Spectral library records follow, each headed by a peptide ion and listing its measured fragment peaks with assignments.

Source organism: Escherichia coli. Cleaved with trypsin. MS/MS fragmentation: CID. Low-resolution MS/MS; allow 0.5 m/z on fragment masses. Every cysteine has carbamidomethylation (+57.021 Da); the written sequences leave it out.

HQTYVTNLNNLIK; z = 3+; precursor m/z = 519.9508
m/z=260.16, rel=82, ion=y2
m/z=280.96, rel=144
m/z=282.02, rel=195
m/z=315.28, rel=105, ion=b5++
m/z=356.66, rel=104
m/z=365.76, rel=223, ion=b6++
m/z=367.96, rel=80
m/z=413.72, rel=155
m/z=414.80, rel=191, ion=y7++
m/z=428.65, rel=158
m/z=435.10, rel=92
m/z=443.94, rel=90
m/z=456.94, rel=102
m/z=462.23, rel=116
m/z=463.34, rel=85
m/z=465.30, rel=395, ion=y8++
m/z=466.33, rel=74
m/z=470.56, rel=110
m/z=473.80, rel=133
m/z=475.93, rel=209
m/z=479.22, rel=400, ion=b8++
m/z=479.89, rel=187
m/z=484.17, rel=116
m/z=485.17, rel=82
m/z=487.86, rel=72
m/z=488.77, rel=102
m/z=490.91, rel=80
m/z=492.10, rel=118
m/z=497.48, rel=194
m/z=498.28, rel=78
m/z=499.35, rel=138
m/z=502.07, rel=601
m/z=503.14, rel=621
m/z=504.08, rel=382
m/z=505.14, rel=206
m/z=508.38, rel=364
m/z=510.66, rel=378
m/z=511.30, rel=776
m/z=514.00, rel=638, ion=p-H2O+++
m/z=514.75, rel=73, ion=y9++
m/z=530.15, rel=151, ion=b4
m/z=538.14, rel=71
m/z=601.23, rel=426, ion=y5
m/z=602.24, rel=160, ion=y5 isotope
m/z=604.23, rel=99
m/z=629.18, rel=306, ion=b5
m/z=630.23, rel=134, ion=b5 isotope
m/z=641.44, rel=192
m/z=649.71, rel=296, ion=b11++
m/z=650.40, rel=113
m/z=692.36, rel=97
m/z=697.63, rel=351
m/z=698.27, rel=150
m/z=706.40, rel=999, ion=b12++
m/z=707.25, rel=101
m/z=714.35, rel=177, ion=y6
m/z=715.37, rel=70, ion=y6 isotope
m/z=730.29, rel=82, ion=b6
m/z=767.26, rel=105
m/z=828.35, rel=180, ion=y7
m/z=829.30, rel=71, ion=y7 isotope
m/z=844.22, rel=116, ion=b7
m/z=912.35, rel=106
m/z=929.35, rel=73, ion=y8
Estimated probability: 0.99

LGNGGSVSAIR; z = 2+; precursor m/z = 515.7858
m/z=175.08, rel=144, ion=y1
m/z=229.10, rel=60
m/z=271.10, rel=56, ion=y2-NH3
m/z=285.15, rel=80, ion=b3
m/z=287.07, rel=47
m/z=288.13, rel=111, ion=y2
m/z=342.04, rel=123, ion=b4
m/z=359.14, rel=119, ion=y3
m/z=369.15, rel=53
m/z=382.09, rel=53, ion=b5-NH3
m/z=385.04, rel=61
m/z=398.12, rel=49
m/z=401.19, rel=403
m/z=413.29, rel=55
m/z=421.87, rel=218
m/z=430.75, rel=227, ion=y9++
m/z=432.11, rel=91
m/z=446.16, rel=391, ion=y4
m/z=447.18, rel=57, ion=y4 isotope
m/z=450.16, rel=71
m/z=450.98, rel=60
m/z=452.07, rel=47
m/z=458.50, rel=81
m/z=459.43, rel=97, ion=y10++
m/z=469.09, rel=75, ion=b6-NH3
m/z=470.12, rel=79
m/z=471.20, rel=94
m/z=472.03, rel=93
m/z=478.07, rel=88
m/z=480.11, rel=125
m/z=481.13, rel=85
m/z=483.35, rel=91
m/z=484.28, rel=54
m/z=486.11, rel=58, ion=b6
m/z=487.31, rel=49
m/z=488.10, rel=52
m/z=489.52, rel=54
m/z=493.37, rel=86
m/z=494.28, rel=63
m/z=497.25, rel=399
m/z=498.17, rel=999
m/z=499.17, rel=304
m/z=500.28, rel=139
m/z=501.10, rel=68
m/z=503.33, rel=85
m/z=506.01, rel=58
m/z=506.64, rel=665, ion=p-H2O++
m/z=507.27, rel=962
m/z=509.38, rel=87
m/z=545.22, rel=258, ion=y5
m/z=546.35, rel=81, ion=y5 isotope
m/z=550.16, rel=50
m/z=568.16, rel=120, ion=b7-NH3
m/z=632.29, rel=181, ion=y6
m/z=638.18, rel=96
m/z=639.18, rel=75
m/z=672.30, rel=49
m/z=689.28, rel=305, ion=y7
m/z=690.34, rel=89, ion=y7 isotope
m/z=746.31, rel=266, ion=y8
m/z=747.25, rel=93, ion=y8 isotope
m/z=856.34, rel=58, ion=b10
m/z=860.32, rel=78, ion=y9
m/z=917.34, rel=93, ion=y10
Estimated probability: 0.99

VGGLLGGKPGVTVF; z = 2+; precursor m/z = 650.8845
m/z=263.12, rel=460
m/z=282.12, rel=295
m/z=327.08, rel=90, ion=b4
m/z=341.14, rel=90
m/z=351.08, rel=262
m/z=369.09, rel=207
m/z=387.14, rel=101
m/z=389.09, rel=322
m/z=395.09, rel=85
m/z=412.22, rel=134, ion=a5
m/z=440.20, rel=380, ion=b5
m/z=450.18, rel=863
m/z=458.25, rel=100
m/z=465.14, rel=86, ion=y4
m/z=468.19, rel=977, ion=b11++
m/z=486.19, rel=871
m/z=497.16, rel=105, ion=b6
m/z=498.88, rel=109
m/z=509.80, rel=132
m/z=518.83, rel=143
m/z=531.19, rel=192
m/z=532.34, rel=121
m/z=536.50, rel=145
m/z=553.01, rel=88
m/z=554.31, rel=128, ion=b7
m/z=559.33, rel=352
m/z=565.29, rel=88
m/z=568.46, rel=271
m/z=583.31, rel=92
m/z=585.17, rel=116
m/z=587.13, rel=93
m/z=593.26, rel=124
m/z=597.12, rel=112
m/z=605.27, rel=97
m/z=607.31, rel=126
m/z=613.72, rel=100
m/z=615.03, rel=139
m/z=619.13, rel=281, ion=y6
m/z=620.10, rel=124, ion=y6 isotope
m/z=621.09, rel=142
m/z=626.53, rel=117
m/z=630.73, rel=85
m/z=633.14, rel=999
m/z=634.15, rel=224
m/z=635.56, rel=173
m/z=636.25, rel=126
m/z=638.60, rel=221
m/z=641.69, rel=551, ion=p-H2O++
m/z=642.57, rel=128
m/z=644.51, rel=191
m/z=682.33, rel=302, ion=b8
m/z=683.30, rel=93, ion=b8 isotope
m/z=693.05, rel=111
m/z=696.32, rel=140
m/z=804.32, rel=131, ion=y8
m/z=830.36, rel=167
m/z=861.34, rel=662, ion=y9
m/z=862.37, rel=253, ion=y9 isotope
m/z=883.36, rel=137
m/z=889.49, rel=335
m/z=890.39, rel=107
m/z=935.45, rel=192, ion=b11
m/z=974.43, rel=361, ion=y10
m/z=1036.52, rel=103, ion=b12
Estimated probability: 0.99

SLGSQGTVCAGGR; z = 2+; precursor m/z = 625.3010
m/z=220.07, rel=71
m/z=289.06, rel=61, ion=y3
m/z=360.07, rel=61, ion=y4
m/z=409.15, rel=69
m/z=432.09, rel=72
m/z=453.23, rel=49, ion=y9++
m/z=455.12, rel=93, ion=b5-H2O
m/z=465.96, rel=258
m/z=473.13, rel=64, ion=b5
m/z=479.10, rel=50
m/z=480.19, rel=68
m/z=489.98, rel=58
m/z=497.18, rel=48
m/z=501.44, rel=66
m/z=506.68, rel=60
m/z=511.08, rel=58
m/z=512.15, rel=69, ion=b6-H2O
m/z=515.33, rel=397
m/z=516.22, rel=271
m/z=520.17, rel=272, ion=y5
m/z=521.15, rel=55, ion=y5 isotope
m/z=525.17, rel=235, ion=y11++
m/z=536.39, rel=51
m/z=539.51, rel=63
m/z=549.93, rel=162
m/z=550.75, rel=60
m/z=558.94, rel=449
m/z=559.95, rel=46
m/z=560.93, rel=89
m/z=563.18, rel=67
m/z=567.92, rel=46
m/z=571.32, rel=76
m/z=572.43, rel=117
m/z=581.21, rel=139
m/z=582.14, rel=45
m/z=585.73, rel=56
m/z=589.28, rel=114
m/z=590.17, rel=74
m/z=593.42, rel=111
m/z=594.40, rel=80
m/z=595.19, rel=67
m/z=598.53, rel=97
m/z=603.01, rel=89
m/z=604.08, rel=52
m/z=607.12, rel=863
m/z=607.96, rel=288
m/z=613.18, rel=141, ion=b7-H2O
m/z=616.11, rel=999, ion=p-H2O++
m/z=616.76, rel=315
m/z=619.28, rel=103, ion=y6
m/z=694.25, rel=54
m/z=712.17, rel=62, ion=b8-H2O
m/z=720.25, rel=78, ion=y7
m/z=777.24, rel=459, ion=y8
m/z=778.24, rel=90, ion=y8 isotope
m/z=817.26, rel=143
m/z=818.32, rel=58
m/z=872.31, rel=47, ion=b9-H2O
m/z=905.26, rel=106, ion=y9
m/z=930.36, rel=155
m/z=931.42, rel=91
m/z=1029.50, rel=266
m/z=1030.48, rel=209
m/z=1049.36, rel=85, ion=y11
Estimated probability: 0.99

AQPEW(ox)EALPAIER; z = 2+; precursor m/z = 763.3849
m/z=458.98, rel=16
m/z=492.18, rel=17
m/z=493.18, rel=20
m/z=550.20, rel=35
m/z=551.16, rel=90, ion=y9++
m/z=581.18, rel=20
m/z=582.28, rel=46
m/z=585.20, rel=167, ion=y5
m/z=586.27, rel=30, ion=y5 isotope
m/z=610.79, rel=36
m/z=629.23, rel=19
m/z=631.48, rel=17
m/z=643.29, rel=15
m/z=645.38, rel=13
m/z=654.80, rel=19
m/z=658.30, rel=13
m/z=659.44, rel=20
m/z=663.91, rel=999, ion=y11++
m/z=665.19, rel=19
m/z=670.74, rel=13
m/z=686.09, rel=15
m/z=687.18, rel=21
m/z=689.74, rel=23
m/z=696.15, rel=22
m/z=697.23, rel=15
m/z=698.30, rel=53, ion=y6
m/z=699.28, rel=22, ion=y6 isotope
m/z=700.40, rel=15
m/z=701.25, rel=16
m/z=710.37, rel=14
m/z=715.42, rel=13
m/z=717.22, rel=22
m/z=718.55, rel=19
m/z=719.24, rel=22
m/z=719.88, rel=14
m/z=722.00, rel=16
m/z=726.29, rel=18
m/z=727.09, rel=28
m/z=728.12, rel=32
m/z=731.96, rel=21
m/z=741.35, rel=41
m/z=742.25, rel=32
m/z=745.18, rel=183
m/z=746.10, rel=57
m/z=751.55, rel=28
m/z=754.07, rel=77
m/z=754.71, rel=34
m/z=755.35, rel=16
m/z=769.31, rel=24, ion=y7
m/z=828.29, rel=48, ion=b7
m/z=829.26, rel=15, ion=b7 isotope
m/z=830.34, rel=13
m/z=872.42, rel=25
m/z=873.43, rel=14
m/z=898.35, rel=24, ion=y8
m/z=941.29, rel=128, ion=b8
m/z=942.36, rel=39, ion=b8 isotope
m/z=970.43, rel=17
m/z=988.35, rel=17
m/z=1100.44, rel=17
m/z=1116.46, rel=20
m/z=1222.53, rel=21, ion=b11
m/z=1326.55, rel=67, ion=y11
m/z=1327.45, rel=53, ion=y11 isotope
Estimated probability: 0.90